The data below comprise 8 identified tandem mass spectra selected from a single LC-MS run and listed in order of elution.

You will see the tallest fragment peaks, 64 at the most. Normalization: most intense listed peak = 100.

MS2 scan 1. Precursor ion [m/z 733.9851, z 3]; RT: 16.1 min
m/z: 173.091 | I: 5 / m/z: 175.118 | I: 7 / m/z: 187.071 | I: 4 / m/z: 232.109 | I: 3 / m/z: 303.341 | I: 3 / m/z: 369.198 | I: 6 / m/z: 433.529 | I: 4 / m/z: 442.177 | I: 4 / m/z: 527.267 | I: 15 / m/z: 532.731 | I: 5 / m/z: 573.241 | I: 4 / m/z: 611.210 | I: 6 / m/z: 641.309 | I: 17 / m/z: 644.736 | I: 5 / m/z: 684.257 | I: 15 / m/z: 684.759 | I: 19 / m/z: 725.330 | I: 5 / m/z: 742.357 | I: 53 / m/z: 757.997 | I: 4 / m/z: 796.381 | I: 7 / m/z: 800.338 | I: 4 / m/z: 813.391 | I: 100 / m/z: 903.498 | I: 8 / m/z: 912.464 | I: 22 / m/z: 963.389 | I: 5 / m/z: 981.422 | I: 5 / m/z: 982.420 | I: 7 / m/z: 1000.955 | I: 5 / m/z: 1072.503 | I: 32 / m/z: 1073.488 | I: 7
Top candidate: AEKSDEGTYM[Oxidation]C[Carbamidomethyl]VATNSAGHR
Certainty: 90%
Fragment ions:
173.09	a2
175.12	y1
187.07	internal-EG
369.20	y3
527.27	y5
641.31	y6
644.74	b11(2+)
725.33	y7-NH3
742.36	y7
800.34	b8-H2O
813.39	y8
912.46	y9
963.39	b9-H2O
981.42	b9
1072.50	y10

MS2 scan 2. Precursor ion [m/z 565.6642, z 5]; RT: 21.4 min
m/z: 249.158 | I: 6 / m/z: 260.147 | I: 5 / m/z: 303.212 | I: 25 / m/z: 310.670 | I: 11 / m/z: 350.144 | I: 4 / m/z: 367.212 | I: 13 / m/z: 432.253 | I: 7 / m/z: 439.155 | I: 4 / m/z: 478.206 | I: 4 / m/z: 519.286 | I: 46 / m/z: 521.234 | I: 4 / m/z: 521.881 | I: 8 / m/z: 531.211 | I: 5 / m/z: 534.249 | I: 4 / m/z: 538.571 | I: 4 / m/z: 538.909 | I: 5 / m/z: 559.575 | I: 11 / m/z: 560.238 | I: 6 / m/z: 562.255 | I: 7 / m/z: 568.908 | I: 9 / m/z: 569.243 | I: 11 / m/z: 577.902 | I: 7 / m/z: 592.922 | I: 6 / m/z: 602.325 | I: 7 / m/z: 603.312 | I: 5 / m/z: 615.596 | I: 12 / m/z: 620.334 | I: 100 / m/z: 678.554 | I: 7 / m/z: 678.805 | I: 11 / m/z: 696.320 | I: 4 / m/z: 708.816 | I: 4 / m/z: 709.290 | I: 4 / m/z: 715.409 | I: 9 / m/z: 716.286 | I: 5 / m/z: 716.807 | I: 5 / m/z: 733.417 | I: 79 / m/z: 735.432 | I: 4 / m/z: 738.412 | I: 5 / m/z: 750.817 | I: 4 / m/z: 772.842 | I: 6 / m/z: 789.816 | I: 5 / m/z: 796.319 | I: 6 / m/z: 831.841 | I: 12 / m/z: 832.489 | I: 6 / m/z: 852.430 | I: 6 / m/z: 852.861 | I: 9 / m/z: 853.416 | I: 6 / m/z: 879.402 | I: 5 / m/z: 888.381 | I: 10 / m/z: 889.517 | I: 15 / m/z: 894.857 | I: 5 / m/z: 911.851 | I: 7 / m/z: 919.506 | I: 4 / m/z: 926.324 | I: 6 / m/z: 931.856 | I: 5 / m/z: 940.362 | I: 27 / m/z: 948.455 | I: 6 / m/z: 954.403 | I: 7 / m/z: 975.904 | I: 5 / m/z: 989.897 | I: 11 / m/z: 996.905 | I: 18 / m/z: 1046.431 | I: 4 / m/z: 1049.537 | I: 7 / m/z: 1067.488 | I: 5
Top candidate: LGEDHKQC[Carbamidomethyl]VPHDQC[Carbamidomethyl]AC[Carbamidomethyl]GVLTSEKR
Certainty: 99%
Fragment ions:
260.15	y4(2+)
303.21	y2
310.67	y5(2+)
350.14	internal-PHD
367.21	y6(2+)
432.25	y3
439.16	internal-GEDH
519.29	y4
534.25	b9(2+)
562.26	prec-NH3(5+)
568.91	b14(3+)
569.24	b14(3+) 13C
602.33	y5-H2O
603.31	y5-NH3
620.33	y5
696.32	y12-NH3(2+)
708.82	b12(2+)
715.41	y6-H2O
733.42	y6
772.84	b13(2+)
832.49	y7
852.86	b14(2+)
879.40	y15(2+)
888.38	b15(2+)
996.91	b17(2+)
1046.43	b18(2+)
1049.54	y9
1067.49	b9

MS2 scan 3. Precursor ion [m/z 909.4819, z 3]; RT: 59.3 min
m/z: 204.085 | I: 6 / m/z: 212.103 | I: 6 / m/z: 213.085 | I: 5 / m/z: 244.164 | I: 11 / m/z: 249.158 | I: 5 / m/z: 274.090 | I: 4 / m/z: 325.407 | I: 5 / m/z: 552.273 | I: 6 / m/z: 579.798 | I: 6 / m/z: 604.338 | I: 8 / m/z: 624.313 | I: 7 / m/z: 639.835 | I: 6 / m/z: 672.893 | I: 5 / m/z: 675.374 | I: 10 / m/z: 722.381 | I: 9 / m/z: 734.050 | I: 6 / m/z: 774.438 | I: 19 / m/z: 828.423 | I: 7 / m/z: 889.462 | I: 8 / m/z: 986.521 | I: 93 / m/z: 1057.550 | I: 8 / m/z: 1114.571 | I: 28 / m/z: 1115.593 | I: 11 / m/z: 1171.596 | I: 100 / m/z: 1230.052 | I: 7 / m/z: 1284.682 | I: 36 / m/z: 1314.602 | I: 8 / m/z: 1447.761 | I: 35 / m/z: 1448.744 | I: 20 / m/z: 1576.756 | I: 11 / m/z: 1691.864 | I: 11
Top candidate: SPGPNVAVNAKGSVYIGGAPDVATLTGGR via the M+1 peak
Certainty: 90%
Fragment ions:
212.10	internal-PN
213.09	internal-PD
552.27	b6
604.34	y6
639.84	b14(2+)
675.37	y7
722.38	b8
774.44	y8
889.46	y9
986.52	y10
1057.55	y11
1114.57	y12
1171.60	y13
1284.68	y14
1447.76	y15

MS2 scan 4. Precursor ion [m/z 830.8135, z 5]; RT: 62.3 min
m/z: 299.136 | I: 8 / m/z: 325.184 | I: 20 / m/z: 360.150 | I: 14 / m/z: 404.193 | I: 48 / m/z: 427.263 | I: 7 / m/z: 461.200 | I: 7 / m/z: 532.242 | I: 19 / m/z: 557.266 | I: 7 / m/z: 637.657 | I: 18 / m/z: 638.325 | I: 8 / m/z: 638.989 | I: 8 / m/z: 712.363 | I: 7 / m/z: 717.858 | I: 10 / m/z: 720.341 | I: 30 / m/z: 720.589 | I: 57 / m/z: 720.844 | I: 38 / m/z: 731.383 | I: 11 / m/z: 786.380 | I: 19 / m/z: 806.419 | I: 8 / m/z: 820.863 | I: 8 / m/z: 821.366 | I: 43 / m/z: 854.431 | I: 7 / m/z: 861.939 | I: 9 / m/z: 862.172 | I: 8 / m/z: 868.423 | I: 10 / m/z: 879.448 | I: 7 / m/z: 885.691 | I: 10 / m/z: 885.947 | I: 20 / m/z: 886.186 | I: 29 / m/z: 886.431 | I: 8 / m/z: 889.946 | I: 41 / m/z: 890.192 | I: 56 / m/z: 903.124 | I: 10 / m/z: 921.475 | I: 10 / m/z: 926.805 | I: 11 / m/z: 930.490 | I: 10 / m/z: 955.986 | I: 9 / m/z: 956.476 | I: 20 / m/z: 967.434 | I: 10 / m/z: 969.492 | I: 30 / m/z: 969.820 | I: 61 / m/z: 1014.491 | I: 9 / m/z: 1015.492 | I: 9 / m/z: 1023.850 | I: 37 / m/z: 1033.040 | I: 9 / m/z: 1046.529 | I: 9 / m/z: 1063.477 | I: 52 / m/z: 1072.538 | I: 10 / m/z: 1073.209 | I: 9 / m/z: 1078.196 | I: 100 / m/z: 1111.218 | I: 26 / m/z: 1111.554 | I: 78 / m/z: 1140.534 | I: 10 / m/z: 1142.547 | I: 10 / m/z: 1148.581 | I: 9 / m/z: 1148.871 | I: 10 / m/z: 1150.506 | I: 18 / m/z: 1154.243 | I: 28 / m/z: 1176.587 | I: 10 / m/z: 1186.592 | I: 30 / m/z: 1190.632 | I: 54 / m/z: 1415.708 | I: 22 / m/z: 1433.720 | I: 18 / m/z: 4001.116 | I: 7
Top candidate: FTETNPQVYYQASLRPYGVTVYHSLRQPYATNPC[Carbamidomethyl]K via the M+1 peak
Certainty: 90%
Fragment ions:
325.18	internal-PQV
360.15	b3-H2O
404.19	y3
461.20	b4-H2O
717.86	y12(2+)
786.38	y13(2+)
903.12	y23(3+)
926.81	y24(3+)
969.49	y25(3+)
969.82	y25(3+) 13C
1023.85	y26(3+)
1063.48	b9-NH3
1078.20	y27(3+)
1111.22	y28(3+)
1111.55	y28(3+) 13C

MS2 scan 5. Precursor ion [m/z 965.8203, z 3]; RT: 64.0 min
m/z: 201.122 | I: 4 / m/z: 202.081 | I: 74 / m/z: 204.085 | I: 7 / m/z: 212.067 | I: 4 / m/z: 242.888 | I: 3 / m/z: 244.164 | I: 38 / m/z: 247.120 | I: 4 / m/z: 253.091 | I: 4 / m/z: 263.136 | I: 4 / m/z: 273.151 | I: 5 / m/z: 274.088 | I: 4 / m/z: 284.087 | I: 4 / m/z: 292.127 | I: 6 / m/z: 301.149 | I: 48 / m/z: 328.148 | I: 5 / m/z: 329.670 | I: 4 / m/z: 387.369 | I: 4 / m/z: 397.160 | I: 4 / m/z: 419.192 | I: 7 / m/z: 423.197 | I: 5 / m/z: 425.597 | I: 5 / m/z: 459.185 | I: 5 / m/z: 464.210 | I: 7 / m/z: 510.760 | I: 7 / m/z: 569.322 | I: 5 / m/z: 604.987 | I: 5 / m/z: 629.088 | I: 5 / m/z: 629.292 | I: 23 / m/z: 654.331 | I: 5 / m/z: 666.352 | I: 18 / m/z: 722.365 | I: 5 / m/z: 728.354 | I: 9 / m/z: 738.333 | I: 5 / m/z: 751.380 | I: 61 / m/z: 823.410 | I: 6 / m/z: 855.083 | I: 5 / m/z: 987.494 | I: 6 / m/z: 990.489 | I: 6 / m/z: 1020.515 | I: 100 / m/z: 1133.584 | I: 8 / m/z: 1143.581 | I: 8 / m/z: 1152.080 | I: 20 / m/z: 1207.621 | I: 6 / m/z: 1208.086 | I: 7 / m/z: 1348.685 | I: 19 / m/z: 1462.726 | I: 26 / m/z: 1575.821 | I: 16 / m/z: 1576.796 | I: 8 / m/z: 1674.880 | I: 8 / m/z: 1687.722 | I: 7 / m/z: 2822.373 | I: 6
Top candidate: SNVYQPTEMAVVLNGGTIPTAPPSHTGR via the M+1 peak
Certainty: 90%
Fragment ions:
202.08	b2
263.14	internal-VY
273.15	a3
292.13	internal-YQ
301.15	b3
328.15	internal-PTE
423.20	internal-PSHT
459.19	internal-PTEM
464.21	b4
510.76	y10(2+)
629.29	internal-PTEMAV
654.33	y6
751.38	y7
1020.52	y10
1133.58	y11
1143.58	y23-NH3(2+)
1152.08	y23(2+)
1348.69	y14
1462.73	y15
1575.82	y16
1674.88	y17

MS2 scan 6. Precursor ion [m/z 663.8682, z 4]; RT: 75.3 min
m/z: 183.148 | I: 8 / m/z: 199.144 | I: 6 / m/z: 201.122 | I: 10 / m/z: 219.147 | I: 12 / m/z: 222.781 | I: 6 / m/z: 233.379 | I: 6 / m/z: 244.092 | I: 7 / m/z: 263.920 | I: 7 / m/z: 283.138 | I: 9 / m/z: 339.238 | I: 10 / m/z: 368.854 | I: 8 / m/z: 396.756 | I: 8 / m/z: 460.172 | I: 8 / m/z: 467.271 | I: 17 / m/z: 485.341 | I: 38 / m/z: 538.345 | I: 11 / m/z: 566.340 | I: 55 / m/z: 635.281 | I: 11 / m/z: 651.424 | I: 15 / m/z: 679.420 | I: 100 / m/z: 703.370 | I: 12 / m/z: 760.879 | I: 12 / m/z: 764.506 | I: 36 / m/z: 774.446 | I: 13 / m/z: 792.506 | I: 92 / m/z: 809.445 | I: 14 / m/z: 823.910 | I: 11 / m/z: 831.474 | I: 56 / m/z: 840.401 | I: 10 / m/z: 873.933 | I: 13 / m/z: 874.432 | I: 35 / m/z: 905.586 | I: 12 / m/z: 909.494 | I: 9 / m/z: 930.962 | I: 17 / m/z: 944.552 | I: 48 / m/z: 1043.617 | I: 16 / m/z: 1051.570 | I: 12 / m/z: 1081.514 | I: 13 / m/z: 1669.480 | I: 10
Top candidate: RPNVVLLLTDDQDEVLGGMTPLKK via the M+1 peak
Certainty: 90%
Fragment ions:
199.14	internal-VV
244.09	internal-DQ
339.24	internal-PLK
396.76	b7(2+)
467.27	b4
485.34	y4
538.35	a5
566.34	b5
651.42	a6
679.42	b6
764.51	a7
774.45	y7
792.51	b7
831.47	y8
873.93	y16(2+)
874.43	y16(2+) 13C
905.59	b8
944.55	y9
1043.62	y10

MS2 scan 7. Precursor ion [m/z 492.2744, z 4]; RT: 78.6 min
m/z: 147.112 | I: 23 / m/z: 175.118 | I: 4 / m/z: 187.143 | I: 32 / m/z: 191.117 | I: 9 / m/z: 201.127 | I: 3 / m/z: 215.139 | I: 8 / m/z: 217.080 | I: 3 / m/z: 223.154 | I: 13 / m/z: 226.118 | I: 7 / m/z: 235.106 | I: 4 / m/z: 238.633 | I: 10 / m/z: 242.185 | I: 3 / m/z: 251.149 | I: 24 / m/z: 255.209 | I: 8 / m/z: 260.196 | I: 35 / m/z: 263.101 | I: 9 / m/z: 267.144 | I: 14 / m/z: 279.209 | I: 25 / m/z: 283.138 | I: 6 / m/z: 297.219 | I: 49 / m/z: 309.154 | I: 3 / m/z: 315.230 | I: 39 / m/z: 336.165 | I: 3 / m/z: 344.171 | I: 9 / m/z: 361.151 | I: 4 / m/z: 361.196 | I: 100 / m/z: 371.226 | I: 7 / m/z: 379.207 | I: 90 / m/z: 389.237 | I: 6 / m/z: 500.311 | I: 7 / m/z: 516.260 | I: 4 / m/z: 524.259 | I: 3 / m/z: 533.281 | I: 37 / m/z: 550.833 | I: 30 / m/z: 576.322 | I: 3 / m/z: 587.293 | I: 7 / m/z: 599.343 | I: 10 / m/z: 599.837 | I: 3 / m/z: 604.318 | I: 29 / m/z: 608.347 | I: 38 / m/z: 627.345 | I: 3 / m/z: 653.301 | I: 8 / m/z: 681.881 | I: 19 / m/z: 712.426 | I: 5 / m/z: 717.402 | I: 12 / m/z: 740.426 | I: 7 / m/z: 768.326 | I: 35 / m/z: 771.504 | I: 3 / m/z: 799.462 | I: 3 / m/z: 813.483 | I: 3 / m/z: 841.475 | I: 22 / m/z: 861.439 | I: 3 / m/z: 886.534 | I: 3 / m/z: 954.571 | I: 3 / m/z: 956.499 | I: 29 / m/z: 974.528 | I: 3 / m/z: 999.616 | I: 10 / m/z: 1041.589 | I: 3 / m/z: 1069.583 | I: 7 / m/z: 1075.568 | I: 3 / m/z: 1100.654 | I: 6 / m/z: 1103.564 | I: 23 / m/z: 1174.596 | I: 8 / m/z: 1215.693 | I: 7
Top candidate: HIQPGAFDTLDRLLELK
Certainty: 99%
Fragment ions:
147.11	y1
187.14	internal-TL-CO
215.14	internal-TL
217.08	internal-DT
223.15	a2
226.12	internal-QP
235.11	internal-FD-CO
238.63	b4(2+)
242.19	y2-H2O
251.15	b2
260.20	y2
263.10	internal-FD
267.14	b5(2+)
283.14	internal-QPG
361.20	b3-H2O
371.23	y3-H2O
379.21	b3
389.24	y3
500.31	y8(2+)
533.28	b5
550.83	y9(2+)
576.32	a6
587.29	b6-NH3
599.34	y10-H2O(2+)
599.84	y10-NH3(2+)
604.32	b6
608.35	y10(2+)
681.88	y11(2+)
717.40	y12(2+)
771.50	y6
886.53	y7
999.62	y8
1100.65	y9
1215.69	y10

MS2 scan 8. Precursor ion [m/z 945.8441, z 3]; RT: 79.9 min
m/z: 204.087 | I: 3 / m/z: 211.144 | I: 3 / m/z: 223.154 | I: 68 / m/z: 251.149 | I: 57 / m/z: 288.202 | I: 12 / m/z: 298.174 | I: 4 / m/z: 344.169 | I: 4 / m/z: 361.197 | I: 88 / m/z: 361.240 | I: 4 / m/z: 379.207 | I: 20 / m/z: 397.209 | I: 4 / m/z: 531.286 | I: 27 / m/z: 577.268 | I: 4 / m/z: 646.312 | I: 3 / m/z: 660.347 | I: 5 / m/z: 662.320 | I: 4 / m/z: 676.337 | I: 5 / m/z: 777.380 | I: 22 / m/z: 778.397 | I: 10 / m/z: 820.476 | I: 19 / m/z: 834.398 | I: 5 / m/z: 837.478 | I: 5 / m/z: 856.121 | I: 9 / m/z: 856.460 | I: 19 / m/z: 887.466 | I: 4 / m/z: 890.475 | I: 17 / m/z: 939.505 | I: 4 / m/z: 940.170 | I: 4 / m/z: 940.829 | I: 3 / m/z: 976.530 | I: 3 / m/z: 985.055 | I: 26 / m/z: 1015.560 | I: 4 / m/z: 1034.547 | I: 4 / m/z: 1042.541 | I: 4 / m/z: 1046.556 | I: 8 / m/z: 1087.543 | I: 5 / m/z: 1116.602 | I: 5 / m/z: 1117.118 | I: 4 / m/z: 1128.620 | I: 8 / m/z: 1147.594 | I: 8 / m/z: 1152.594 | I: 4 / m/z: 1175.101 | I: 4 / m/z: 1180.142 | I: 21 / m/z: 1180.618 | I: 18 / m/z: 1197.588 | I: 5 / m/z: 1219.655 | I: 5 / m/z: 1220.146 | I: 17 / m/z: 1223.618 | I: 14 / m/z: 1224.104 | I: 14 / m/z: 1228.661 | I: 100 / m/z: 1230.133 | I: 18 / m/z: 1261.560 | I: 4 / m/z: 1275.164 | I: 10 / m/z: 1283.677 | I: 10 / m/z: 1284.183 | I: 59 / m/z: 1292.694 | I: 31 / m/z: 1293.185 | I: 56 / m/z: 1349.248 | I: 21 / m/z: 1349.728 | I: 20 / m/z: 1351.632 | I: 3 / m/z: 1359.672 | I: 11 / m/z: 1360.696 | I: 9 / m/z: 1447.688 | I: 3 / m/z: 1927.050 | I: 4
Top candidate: HIQPGAFDTLDRLLELKLQDNELR via the M+1 peak
Certainty: 90%
Fragment ions:
223.15	a2
251.15	b2
288.20	y2
361.20	b3-H2O
379.21	b3
531.29	y4
646.31	y5
676.34	b12(2+)
820.48	y13(2+)
887.47	y7
939.51	prec-H2O(3+)
976.53	y16-NH3(2+)
985.06	y16(2+)
1015.56	y8
1128.62	y9
1180.14	y20(2+)
1219.66	y21-H2O(2+)
1220.15	y21-NH3(2+)
1228.66	y21(2+)
1283.68	y22-H2O(2+)
1284.18	y22-NH3(2+)
1292.69	y22(2+)
1293.19	y22(2+) 13C
1349.25	y23(2+)

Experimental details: Taxon: Homo sapiens. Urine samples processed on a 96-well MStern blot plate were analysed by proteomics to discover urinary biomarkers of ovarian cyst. The sample: material: urine; method: MStern blot, Q Exactive, 75 min gradient, DDA. Proteins were subjected to digestion with trypsin. Precursor fragmentation: HCD.